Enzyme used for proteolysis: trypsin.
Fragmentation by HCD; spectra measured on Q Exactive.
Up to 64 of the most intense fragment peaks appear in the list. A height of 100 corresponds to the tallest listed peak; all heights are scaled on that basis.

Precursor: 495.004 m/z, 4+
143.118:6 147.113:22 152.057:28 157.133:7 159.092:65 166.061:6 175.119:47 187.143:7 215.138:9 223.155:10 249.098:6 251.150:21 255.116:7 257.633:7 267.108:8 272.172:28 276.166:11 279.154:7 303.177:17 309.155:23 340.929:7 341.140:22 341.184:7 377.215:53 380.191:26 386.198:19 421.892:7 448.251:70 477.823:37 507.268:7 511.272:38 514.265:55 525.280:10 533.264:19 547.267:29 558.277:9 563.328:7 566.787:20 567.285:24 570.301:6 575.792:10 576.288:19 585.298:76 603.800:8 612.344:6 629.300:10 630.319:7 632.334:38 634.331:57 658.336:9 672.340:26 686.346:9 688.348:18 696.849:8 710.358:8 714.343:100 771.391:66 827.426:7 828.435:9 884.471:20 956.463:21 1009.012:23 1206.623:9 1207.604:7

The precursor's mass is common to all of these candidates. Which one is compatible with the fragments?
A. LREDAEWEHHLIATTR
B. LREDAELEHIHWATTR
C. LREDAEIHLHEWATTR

B, LREDAELEHIHWATTR. Totals of matched b and y ions: 11 for A, 23 for B and 16 for C.

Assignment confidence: high
Fragment ions: Imm-W at 159.092; y_1 at 175.119; HI-28 internal at 223.155; EH-18 internal at 249.098; HI internal at 251.150; b_4^2 at 257.633; EH internal at 267.108; y_2 at 276.166; y_5-17^2 at 309.155; y_8^3 at 341.184; y_3 at 377.215; LEH internal at 380.191; y_6^2 at 386.198; y_10^3 at 421.892; y_4 at 448.251; y_8^2 at 511.272; b_4 at 514.265; b_9^2 at 547.267; y_9-18^2 at 566.787; b_5-18 at 567.285; y_9^2 at 575.792; b_5 at 585.298; y_10^2 at 632.334; y_5 at 634.331; b_11^2 at 672.340; a_6 at 686.346; y_11-17^2 at 688.348; y_11^2 at 696.849; b_6 at 714.343; y_6 at 771.391; b_7 at 827.426; y_7 at 884.471; b_8 at 956.463; b_10 at 1206.623